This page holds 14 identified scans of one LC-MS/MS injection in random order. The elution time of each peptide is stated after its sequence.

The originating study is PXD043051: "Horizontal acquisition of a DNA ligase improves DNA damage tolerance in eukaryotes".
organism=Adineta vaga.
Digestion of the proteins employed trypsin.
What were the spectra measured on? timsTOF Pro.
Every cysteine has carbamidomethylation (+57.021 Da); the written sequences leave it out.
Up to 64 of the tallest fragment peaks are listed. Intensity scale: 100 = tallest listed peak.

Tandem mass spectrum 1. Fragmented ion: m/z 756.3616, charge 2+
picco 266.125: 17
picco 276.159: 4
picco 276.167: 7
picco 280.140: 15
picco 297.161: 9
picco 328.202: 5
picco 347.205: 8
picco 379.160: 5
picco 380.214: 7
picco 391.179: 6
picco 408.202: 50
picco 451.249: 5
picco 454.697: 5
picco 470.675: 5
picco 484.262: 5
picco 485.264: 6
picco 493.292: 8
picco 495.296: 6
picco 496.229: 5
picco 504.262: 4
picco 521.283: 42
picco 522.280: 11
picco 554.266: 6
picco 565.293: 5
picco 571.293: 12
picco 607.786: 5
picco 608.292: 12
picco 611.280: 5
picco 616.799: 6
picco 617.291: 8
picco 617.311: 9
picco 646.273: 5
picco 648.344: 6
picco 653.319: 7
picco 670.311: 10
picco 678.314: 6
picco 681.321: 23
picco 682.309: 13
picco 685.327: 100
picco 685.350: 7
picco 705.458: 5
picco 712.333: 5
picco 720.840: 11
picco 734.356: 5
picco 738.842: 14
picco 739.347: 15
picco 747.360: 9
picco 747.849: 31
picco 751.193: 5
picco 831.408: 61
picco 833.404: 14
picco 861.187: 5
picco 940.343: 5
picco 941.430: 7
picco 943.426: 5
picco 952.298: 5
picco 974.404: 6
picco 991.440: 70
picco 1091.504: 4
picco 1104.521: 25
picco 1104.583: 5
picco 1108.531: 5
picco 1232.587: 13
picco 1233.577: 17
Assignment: AAHQICPYSHATR
How sure: 99%
Next best: none
Fragment ions: {"685.327": "y11++", "991.440": "y8", "831.408": "y7", "408.202": "b4", "521.283": "b5", "747.849": "parent-NH3++", "1104.521": "y9", "681.321": "b6", "266.125": "int(HQ)", "280.140": "b3", "1232.587": "y10", "571.293": "y5", "608.292": "y10-NH3++", "720.840": "y12++", "747.360": "parent-H2O++", "347.205": "y3", "941.430": "b8", "276.167": "y2", "653.319": "a6", "616.799": "y10++", "974.404": "y8-NH3", "391.179": "b4-NH3", "554.266": "y5-NH3", "496.229": "y8++", "734.356": "y6", "712.333": "y12-NH3++", "484.262": "y4", "607.786": "y10-H2O++", "504.262": "b5-NH3"}
Recorded at 5.9 min

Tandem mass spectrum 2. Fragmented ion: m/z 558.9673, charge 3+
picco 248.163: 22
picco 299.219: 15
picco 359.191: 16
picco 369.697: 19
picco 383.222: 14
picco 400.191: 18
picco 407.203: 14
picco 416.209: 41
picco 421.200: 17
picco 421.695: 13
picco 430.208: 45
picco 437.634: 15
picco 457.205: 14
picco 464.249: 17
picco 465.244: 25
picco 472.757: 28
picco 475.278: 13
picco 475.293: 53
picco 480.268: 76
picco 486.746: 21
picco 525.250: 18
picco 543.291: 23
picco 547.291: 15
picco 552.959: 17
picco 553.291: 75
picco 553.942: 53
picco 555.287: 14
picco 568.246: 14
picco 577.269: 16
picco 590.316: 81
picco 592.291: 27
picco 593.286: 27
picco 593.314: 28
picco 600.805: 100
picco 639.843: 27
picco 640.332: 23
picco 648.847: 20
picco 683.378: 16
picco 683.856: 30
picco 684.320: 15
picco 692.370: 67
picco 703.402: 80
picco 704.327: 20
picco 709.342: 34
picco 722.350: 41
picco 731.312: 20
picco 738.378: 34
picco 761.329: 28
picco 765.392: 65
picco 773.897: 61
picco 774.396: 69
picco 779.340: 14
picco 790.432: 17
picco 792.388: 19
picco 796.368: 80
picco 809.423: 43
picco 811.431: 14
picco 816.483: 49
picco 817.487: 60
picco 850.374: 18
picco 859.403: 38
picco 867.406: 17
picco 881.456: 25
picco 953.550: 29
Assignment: KYSQNTHIIDVQTK
How sure: 99%
Next best: none
Fragment ions: {"600.805": "b10++", "590.316": "y5", "703.402": "y6", "553.291": "parent-NH3+++", "774.396": "y13++ isotope", "692.370": "y12++", "765.392": "y13-NH3++", "773.897": "y13++", "475.293": "y4", "816.483": "y7", "430.208": "b7++", "722.350": "b6", "859.403": "b7", "683.856": "y12-NH3++", "953.550": "y8", "592.291": "b10-NH3++", "639.843": "y11-H2O++", "543.291": "b9++", "640.332": "y11-NH3++", "248.163": "y2", "486.746": "b8++", "648.847": "y11++", "704.327": "b6-H2O", "421.200": "b7-H2O++", "552.959": "parent-H2O+++", "359.191": "y3-NH3", "421.695": "b7-NH3++"}
Recorded at 18.7 min

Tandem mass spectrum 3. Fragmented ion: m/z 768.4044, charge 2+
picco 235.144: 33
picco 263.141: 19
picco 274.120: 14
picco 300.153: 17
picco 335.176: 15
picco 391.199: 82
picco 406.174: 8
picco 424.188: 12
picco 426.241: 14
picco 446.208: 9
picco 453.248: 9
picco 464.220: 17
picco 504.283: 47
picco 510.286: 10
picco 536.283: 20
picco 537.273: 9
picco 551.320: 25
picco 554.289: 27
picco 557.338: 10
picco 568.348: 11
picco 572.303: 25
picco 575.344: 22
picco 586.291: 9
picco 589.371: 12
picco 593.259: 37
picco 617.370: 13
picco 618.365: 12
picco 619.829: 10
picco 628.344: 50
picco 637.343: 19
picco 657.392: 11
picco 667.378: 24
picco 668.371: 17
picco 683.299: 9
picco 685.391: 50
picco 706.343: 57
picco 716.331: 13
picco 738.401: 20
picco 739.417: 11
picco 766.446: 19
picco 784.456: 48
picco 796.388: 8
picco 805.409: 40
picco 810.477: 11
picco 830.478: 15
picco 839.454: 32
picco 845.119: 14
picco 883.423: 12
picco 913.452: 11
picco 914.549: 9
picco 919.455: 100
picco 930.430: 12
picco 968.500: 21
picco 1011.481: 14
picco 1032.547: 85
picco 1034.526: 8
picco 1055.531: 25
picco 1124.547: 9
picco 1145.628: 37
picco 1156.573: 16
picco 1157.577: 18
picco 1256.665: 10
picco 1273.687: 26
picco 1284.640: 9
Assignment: YVQLLNVIEEMGK
How sure: 90%
Next best: none
Fragment ions: {"919.455": "y8", "1032.547": "y9", "391.199": "b3", "706.343": "y6", "628.344": "y11-H2O++", "504.283": "b4", "805.409": "y7", "593.259": "y5", "1145.628": "y10", "235.144": "a2", "1273.687": "y11", "263.141": "b2", "637.343": "y11++", "464.220": "y4", "830.478": "b7", "335.176": "y3", "617.370": "b5", "589.371": "a5", "1256.665": "y11-NH3", "446.208": "y4-H2O"}
Recorded at 85.9 min

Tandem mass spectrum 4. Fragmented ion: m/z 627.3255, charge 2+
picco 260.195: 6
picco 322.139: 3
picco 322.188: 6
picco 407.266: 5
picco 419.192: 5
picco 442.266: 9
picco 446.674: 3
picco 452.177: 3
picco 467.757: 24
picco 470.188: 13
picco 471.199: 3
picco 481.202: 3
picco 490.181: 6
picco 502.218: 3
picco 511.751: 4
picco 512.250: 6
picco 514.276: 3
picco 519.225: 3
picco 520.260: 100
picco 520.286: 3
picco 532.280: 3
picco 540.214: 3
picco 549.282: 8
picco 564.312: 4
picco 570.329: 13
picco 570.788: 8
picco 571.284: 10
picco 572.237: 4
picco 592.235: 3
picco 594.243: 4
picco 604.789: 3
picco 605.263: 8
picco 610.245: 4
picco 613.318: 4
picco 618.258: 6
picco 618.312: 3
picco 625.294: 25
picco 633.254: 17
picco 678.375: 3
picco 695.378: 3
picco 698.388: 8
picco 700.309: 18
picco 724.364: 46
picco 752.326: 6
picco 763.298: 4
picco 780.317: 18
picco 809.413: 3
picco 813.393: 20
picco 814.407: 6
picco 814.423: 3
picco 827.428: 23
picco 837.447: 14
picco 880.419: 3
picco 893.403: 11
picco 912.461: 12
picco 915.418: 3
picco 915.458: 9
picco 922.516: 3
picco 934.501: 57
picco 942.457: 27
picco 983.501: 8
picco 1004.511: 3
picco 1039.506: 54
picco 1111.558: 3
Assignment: LTPDEQYFIK
How sure: 99%
Next best: none
Fragment ions: {"520.260": "y8++", "1039.506": "y8", "942.457": "y7", "827.428": "y6", "780.317": "int(PDEQYF)", "633.254": "int(PDEQY)", "470.188": "int(PDEQ)", "570.329": "y4", "698.388": "y5", "570.788": "y9++", "260.195": "y2", "407.266": "y3", "511.751": "y8-NH3++", "618.312": "parent-H2O++", "809.413": "y6-H2O"}
Likely co-fragmented peptide: TGYPIVSSEFR (2+, m/z 628.32): b3 322.139, y2 322.188, b4 419.192, b5 532.280, y5 625.294, y6 724.364, y7 837.447, y8 934.501
Recorded at 47.6 min

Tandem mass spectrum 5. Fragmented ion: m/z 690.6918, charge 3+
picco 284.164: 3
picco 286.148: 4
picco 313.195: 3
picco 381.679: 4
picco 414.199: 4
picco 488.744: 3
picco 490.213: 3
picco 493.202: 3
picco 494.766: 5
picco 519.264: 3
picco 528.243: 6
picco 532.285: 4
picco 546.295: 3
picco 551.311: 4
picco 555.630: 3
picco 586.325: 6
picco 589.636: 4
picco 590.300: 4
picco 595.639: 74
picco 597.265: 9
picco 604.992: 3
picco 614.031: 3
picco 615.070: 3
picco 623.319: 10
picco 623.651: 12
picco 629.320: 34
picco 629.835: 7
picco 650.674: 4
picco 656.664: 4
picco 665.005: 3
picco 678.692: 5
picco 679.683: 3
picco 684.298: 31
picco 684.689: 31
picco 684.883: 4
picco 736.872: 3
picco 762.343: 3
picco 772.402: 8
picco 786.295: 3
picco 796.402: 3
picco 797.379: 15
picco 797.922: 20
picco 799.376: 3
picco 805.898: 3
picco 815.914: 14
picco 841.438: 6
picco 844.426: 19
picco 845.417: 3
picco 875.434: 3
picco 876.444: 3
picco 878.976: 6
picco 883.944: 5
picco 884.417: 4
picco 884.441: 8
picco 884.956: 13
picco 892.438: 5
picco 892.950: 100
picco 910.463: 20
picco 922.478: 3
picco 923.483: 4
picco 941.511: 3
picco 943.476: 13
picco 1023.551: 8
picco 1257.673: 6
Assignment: ALTPGSATNPHLLLSGSYDR
How sure: 99%
Next best: none
Fragment ions: {"892.950": "y17++", "595.639": "y17+++", "629.320": "y18+++", "684.298": "y6", "684.689": "parent-H2O+++", "910.463": "b10", "844.426": "y16++", "797.379": "y7", "815.914": "y15++", "943.476": "y18++", "597.265": "y5", "1023.551": "y9", "884.441": "y17-NH3++", "772.402": "y14++", "528.243": "int(PGSATN)", "1257.673": "y11", "883.944": "y17-H2O++", "684.883": "b14-H2O++", "414.199": "int(PGSAT)", "736.872": "y13++"}
Recorded at 52.0 min

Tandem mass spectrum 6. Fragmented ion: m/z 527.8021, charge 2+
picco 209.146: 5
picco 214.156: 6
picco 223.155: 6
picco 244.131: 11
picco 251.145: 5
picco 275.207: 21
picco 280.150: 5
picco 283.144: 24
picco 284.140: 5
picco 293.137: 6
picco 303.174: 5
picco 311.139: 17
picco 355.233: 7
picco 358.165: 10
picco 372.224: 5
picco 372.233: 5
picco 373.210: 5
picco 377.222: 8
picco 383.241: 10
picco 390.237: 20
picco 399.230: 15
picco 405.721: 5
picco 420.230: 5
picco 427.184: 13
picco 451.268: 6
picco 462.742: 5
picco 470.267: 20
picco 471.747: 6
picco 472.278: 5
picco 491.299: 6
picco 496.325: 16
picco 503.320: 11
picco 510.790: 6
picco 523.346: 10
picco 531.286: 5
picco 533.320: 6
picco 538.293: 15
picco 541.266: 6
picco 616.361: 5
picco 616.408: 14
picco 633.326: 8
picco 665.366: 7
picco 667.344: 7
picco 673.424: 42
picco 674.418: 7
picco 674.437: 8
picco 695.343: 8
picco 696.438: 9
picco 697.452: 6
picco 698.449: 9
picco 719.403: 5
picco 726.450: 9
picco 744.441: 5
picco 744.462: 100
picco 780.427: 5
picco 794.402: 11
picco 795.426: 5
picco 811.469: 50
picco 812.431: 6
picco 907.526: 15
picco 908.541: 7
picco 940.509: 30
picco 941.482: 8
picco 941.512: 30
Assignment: FYAGLIDKK
How sure: 99%
Next best: none
Fragment ions: {"744.462": "y7", "673.424": "y6", "283.144": "a2", "275.207": "y2", "390.237": "y3", "311.139": "b2", "907.526": "y8", "616.408": "y5", "503.320": "y4", "726.450": "y7-H2O", "355.233": "int(AGLI)", "665.366": "b6", "373.210": "y3-NH3", "372.224": "y3-H2O"}
Recorded at 29.5 min

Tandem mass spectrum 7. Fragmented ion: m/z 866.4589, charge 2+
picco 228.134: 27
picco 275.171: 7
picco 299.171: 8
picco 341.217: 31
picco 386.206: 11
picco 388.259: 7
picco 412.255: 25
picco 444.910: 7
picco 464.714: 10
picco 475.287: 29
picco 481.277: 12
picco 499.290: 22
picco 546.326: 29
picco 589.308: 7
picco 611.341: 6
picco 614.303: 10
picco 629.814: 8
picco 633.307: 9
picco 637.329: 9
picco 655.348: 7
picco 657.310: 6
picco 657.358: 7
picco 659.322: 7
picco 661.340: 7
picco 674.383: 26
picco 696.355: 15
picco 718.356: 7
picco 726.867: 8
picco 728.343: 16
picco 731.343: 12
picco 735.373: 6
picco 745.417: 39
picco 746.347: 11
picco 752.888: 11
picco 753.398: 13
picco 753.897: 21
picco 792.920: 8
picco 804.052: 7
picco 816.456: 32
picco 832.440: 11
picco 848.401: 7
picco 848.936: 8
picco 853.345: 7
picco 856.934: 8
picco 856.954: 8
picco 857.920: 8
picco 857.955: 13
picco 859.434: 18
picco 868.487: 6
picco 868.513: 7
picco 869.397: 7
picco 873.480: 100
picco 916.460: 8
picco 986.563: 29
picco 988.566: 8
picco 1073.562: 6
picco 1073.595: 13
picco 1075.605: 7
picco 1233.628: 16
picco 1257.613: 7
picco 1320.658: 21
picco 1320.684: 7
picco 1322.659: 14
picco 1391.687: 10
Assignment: INIASCSLGAAQASIQK
How sure: 99%
Next best: none
Fragment ions: {"873.480": "y9", "745.417": "y7", "816.456": "y8", "341.217": "b3", "986.563": "y10", "475.287": "y4", "546.326": "y5", "228.134": "b2", "674.383": "y6", "412.255": "b4", "499.290": "b5", "1320.658": "y13", "859.434": "b8", "728.343": "b7-H2O", "1233.628": "y12", "696.355": "y14++", "1073.595": "y11", "857.955": "parent-NH3++", "481.277": "b5-H2O", "752.888": "y15++", "386.206": "int(NIAS)", "746.347": "b7", "1391.687": "y14", "299.171": "int(NIA)", "916.460": "b9", "657.358": "y6-NH3", "1257.613": "b13", "659.322": "b6", "718.356": "a7", "275.171": "y2", "388.259": "y3"}
Recorded at 50.3 min

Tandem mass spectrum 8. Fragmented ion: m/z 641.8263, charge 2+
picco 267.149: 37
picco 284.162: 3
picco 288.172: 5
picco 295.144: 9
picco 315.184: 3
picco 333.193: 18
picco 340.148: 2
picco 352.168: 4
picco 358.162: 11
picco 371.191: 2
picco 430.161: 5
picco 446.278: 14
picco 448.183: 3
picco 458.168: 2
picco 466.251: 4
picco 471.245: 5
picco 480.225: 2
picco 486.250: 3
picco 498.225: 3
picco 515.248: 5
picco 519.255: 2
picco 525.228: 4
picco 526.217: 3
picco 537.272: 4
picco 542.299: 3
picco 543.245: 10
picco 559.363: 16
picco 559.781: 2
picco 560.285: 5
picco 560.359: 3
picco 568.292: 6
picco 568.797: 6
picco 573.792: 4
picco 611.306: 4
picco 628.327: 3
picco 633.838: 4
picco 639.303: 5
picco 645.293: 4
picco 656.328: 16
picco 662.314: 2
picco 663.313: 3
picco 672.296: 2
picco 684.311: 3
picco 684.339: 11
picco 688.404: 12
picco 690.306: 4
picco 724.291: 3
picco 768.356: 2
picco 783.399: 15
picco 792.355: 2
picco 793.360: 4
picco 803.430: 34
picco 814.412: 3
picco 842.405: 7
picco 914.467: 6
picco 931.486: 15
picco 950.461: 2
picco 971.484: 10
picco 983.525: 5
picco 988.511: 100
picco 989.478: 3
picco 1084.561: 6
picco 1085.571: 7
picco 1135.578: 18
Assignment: FFGQDELLWK
How sure: 99%
Next best: none
Fragment ions: {"988.511": "y8", "267.149": "a2", "803.430": "y6", "333.193": "y2", "1135.578": "y9", "559.363": "y4", "931.486": "y7", "446.278": "y3", "688.404": "y5", "358.162": "int(DEL)", "971.484": "y8-NH3", "295.144": "b2", "568.797": "y9++ isotope", "568.292": "y9++", "914.467": "y7-NH3", "471.245": "int(DELL)", "430.161": "int(GQDE)", "466.251": "y7++", "352.168": "b3", "448.183": "int(FGQD)", "542.299": "int(ELLW)", "724.291": "b6", "486.250": "y8-NH3++", "315.184": "y2-H2O", "950.461": "b8", "480.225": "b4", "559.781": "y9-NH3++", "340.148": "int(DEL-H2O)"}
Recorded at 74.1 min

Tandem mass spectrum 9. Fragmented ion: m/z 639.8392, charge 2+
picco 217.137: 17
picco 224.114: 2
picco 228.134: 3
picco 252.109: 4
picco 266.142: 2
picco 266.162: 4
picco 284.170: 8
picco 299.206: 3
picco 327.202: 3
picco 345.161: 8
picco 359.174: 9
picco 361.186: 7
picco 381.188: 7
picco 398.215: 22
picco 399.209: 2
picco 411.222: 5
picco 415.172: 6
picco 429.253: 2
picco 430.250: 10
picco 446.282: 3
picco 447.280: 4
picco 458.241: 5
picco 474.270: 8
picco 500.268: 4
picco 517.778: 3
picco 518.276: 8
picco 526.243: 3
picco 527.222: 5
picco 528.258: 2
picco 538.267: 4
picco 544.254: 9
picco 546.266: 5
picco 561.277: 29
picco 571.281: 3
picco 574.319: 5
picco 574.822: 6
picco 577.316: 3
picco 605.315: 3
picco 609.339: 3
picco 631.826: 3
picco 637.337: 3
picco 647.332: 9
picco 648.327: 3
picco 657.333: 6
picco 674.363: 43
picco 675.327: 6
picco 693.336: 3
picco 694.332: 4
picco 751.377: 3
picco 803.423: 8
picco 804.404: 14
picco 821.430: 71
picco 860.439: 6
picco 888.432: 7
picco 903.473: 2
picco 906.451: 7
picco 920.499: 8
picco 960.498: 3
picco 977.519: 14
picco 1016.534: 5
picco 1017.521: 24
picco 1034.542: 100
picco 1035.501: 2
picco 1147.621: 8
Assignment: MIGGVFIYNHK
How sure: 99%
Next best: none
Fragment ions: {"1034.542": "y9", "821.430": "y6", "674.363": "y5", "561.277": "y4", "1017.521": "y9-NH3", "398.215": "y3", "217.137": "a2", "804.404": "y6-NH3", "977.519": "y8", "430.250": "a5", "359.174": "b4", "544.254": "y4-NH3", "1147.621": "y10", "920.499": "y7", "284.170": "y2", "361.186": "int(GGVF)", "381.188": "y3-NH3", "415.172": "int(YNH)", "657.333": "y5-NH3", "574.822": "y10++ isotope", "458.241": "b5", "411.222": "y6++", "574.319": "y10++", "266.162": "y2-H2O", "538.267": "int(FIYN)", "252.109": "int(NH)", "228.134": "int(IGG)", "960.498": "y8-NH3", "577.316": "a6", "327.202": "int(IGGV)", "517.778": "y9++", "605.315": "b6", "224.114": "int(NH-CO)", "528.258": "int(IYNH)", "903.473": "y7-NH3"}
Recorded at 42.3 min

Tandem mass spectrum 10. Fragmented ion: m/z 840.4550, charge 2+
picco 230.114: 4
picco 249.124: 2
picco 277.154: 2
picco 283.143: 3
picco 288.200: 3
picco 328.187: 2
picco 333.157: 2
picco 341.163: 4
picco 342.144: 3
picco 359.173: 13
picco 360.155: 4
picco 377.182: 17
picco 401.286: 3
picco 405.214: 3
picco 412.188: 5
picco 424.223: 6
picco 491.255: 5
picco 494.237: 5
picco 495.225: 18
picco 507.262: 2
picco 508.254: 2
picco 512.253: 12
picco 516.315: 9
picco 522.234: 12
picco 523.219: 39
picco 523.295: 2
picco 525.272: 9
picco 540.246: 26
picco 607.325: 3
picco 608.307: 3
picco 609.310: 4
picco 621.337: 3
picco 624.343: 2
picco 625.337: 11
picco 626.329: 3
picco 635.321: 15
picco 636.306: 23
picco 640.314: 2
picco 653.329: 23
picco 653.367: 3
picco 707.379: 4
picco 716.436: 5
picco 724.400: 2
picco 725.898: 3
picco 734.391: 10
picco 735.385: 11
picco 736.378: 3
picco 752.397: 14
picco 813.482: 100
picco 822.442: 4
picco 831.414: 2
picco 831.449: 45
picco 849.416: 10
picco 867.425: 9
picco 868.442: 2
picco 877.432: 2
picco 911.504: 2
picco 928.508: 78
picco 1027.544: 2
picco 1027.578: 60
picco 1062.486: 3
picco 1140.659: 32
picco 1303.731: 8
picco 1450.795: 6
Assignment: QTFYLVDPTVDIIR
How sure: 99%
Next best: none
Fragment ions: {"813.482": "y7", "928.508": "y8", "1027.578": "y9", "831.449": "parent-H2O++", "523.219": "b4-NH3", "1140.659": "y10", "540.246": "b4", "653.329": "b5", "636.306": "b5-NH3", "377.182": "b3", "635.321": "b5-H2O", "752.397": "b6", "359.173": "b3-H2O", "512.253": "a4", "522.234": "b4-H2O", "625.337": "a5", "734.391": "b6-H2O", "849.416": "b7-H2O", "516.315": "y4", "525.272": "int(TFYL)", "867.425": "b7", "1303.731": "y11", "424.223": "int(FYL)", "1450.795": "y12", "412.188": "int(TFY)", "716.436": "y6", "230.114": "b2", "360.155": "b3-NH3", "725.898": "y12++", "288.200": "y2", "401.286": "y3", "249.124": "int(TF)", "724.400": "a6", "328.187": "int(LVD)", "523.295": "int(FYLV)", "277.154": "int(YL)"}
Recorded at 82.5 min

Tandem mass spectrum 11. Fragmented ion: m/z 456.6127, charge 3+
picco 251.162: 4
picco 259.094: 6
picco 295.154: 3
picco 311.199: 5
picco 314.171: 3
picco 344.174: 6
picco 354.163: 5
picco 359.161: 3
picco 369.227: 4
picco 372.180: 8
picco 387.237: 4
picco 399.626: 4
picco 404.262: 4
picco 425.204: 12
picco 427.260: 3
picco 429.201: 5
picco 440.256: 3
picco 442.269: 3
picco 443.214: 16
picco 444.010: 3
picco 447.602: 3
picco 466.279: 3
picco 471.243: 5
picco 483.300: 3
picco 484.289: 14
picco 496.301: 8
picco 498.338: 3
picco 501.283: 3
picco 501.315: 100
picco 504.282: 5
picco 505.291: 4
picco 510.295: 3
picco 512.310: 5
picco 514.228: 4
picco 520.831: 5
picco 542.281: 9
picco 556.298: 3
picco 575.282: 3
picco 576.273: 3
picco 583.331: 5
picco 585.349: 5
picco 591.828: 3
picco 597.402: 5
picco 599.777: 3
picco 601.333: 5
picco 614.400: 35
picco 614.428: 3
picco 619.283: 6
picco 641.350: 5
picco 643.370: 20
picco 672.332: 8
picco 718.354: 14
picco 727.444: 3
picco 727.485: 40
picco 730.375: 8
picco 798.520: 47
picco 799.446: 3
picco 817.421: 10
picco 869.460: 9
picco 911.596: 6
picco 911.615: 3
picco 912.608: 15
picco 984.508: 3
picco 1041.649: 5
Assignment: VVEEIAIIPTKR
How sure: 99%
Next best: none
Fragment ions: {"501.315": "y4", "798.520": "y7", "727.485": "y6", "614.400": "y5", "443.214": "int(EEIA)", "484.289": "y4-NH3", "911.596": "y8", "259.094": "int(EE)", "585.349": "y10++", "512.310": "y9-NH3++", "520.831": "y9++", "471.243": "int(VEEI)", "641.350": "b6", "251.162": "y4++", "404.262": "y3", "387.237": "y3-NH3", "483.300": "y4-H2O", "314.171": "int(EIA)"}
Recorded at 43.6 min

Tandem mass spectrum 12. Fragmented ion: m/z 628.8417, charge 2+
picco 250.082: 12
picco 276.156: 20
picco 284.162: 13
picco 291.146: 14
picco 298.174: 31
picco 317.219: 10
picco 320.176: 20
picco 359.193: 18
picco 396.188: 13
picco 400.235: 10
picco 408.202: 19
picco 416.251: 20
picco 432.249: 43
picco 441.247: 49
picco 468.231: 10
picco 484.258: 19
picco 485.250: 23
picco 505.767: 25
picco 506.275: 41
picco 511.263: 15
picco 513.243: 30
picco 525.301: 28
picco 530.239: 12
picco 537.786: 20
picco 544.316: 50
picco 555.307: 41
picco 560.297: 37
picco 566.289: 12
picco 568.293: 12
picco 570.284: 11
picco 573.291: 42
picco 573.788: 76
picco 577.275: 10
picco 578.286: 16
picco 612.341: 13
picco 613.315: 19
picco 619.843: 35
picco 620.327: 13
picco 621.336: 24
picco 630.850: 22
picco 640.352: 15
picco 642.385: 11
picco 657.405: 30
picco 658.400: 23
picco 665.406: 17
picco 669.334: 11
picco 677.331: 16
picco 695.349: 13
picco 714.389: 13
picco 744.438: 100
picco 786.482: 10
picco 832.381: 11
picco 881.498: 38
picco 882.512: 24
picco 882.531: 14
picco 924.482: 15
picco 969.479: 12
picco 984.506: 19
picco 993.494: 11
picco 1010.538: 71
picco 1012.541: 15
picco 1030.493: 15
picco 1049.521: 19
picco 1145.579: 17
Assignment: FVEHSLQQLR
How sure: 99%
Next best: none
Fragment ions: {"744.438": "y6", "1010.538": "y8", "544.316": "y4", "441.247": "y7++", "432.249": "y7-H2O++", "555.307": "y9++", "881.498": "y7", "619.843": "parent-H2O++", "657.405": "y5", "513.243": "b4", "505.767": "y8++", "485.250": "b8++", "620.327": "parent-NH3++", "695.349": "b6-H2O", "969.479": "b8"}
Recorded at 27.6 min

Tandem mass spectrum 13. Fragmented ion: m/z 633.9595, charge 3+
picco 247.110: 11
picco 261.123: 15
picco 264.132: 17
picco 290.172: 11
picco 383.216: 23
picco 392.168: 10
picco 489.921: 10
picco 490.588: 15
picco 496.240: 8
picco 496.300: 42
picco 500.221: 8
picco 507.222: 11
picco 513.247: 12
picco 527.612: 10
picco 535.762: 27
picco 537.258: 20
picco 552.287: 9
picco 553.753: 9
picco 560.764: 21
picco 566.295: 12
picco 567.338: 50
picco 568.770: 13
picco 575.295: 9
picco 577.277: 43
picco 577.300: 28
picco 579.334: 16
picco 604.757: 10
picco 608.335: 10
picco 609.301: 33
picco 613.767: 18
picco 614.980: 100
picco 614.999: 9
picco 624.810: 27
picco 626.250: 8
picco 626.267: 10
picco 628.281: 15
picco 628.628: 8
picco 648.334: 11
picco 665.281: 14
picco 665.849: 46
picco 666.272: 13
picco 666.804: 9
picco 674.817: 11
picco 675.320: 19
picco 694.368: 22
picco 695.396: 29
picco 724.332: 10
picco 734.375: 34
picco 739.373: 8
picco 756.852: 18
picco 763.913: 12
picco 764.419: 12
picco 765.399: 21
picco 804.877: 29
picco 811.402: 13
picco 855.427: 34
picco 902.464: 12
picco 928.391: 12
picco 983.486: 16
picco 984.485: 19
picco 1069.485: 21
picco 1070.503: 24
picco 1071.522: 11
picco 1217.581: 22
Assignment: QYPYMFSQCQAIHAR
How sure: 99%
Next best: none
Fragment ions: {"567.338": "y5", "496.300": "y4", "855.427": "y7", "609.301": "y10++", "804.877": "y13++", "695.396": "y6", "535.762": "y9++", "383.216": "y3", "1217.581": "y10", "984.485": "y8 isotope", "264.132": "a2", "983.486": "y8", "628.281": "parent-NH3+++", "665.281": "b5-H2O", "674.817": "y11++", "626.267": "int(PYMFS)", "392.168": "int(PYM)"}
Recorded at 43.9 min

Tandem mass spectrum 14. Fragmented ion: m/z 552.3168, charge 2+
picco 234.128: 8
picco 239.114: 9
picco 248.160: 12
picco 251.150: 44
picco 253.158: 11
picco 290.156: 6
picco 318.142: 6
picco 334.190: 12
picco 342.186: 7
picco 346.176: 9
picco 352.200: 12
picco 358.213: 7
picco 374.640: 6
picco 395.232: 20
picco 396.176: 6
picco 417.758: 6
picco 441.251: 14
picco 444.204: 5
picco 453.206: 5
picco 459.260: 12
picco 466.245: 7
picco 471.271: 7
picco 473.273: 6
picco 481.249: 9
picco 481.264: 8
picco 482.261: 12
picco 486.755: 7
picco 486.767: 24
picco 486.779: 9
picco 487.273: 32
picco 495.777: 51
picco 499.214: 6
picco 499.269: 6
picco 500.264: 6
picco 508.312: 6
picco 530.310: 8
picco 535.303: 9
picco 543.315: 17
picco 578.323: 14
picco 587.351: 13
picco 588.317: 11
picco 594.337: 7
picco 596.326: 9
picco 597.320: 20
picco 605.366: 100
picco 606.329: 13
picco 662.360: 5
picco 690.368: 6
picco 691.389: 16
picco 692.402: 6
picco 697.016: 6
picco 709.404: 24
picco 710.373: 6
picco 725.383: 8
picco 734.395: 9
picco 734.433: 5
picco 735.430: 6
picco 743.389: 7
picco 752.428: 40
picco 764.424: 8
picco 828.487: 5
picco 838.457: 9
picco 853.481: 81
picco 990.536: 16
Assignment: LHTFPLFTK
How sure: 99%
Next best: none
Fragment ions: {"605.366": "y5", "853.481": "y7", "495.777": "y8++", "251.150": "b2", "752.428": "y6", "709.404": "b6", "486.767": "y8-H2O++", "395.232": "y3", "543.315": "parent-H2O++", "990.536": "y8", "691.389": "b6-H2O", "587.351": "y5-H2O", "459.260": "int(TFPL)", "334.190": "b3-H2O", "352.200": "b3", "248.160": "y2", "239.114": "int(HT)", "596.326": "b5", "481.249": "b4-H2O", "346.176": "int(TFP)", "838.457": "b7-H2O", "471.271": "a4", "358.213": "int(FPL)", "499.269": "b4", "508.312": "y4", "734.433": "y6-H2O"}
Recorded at 45.0 min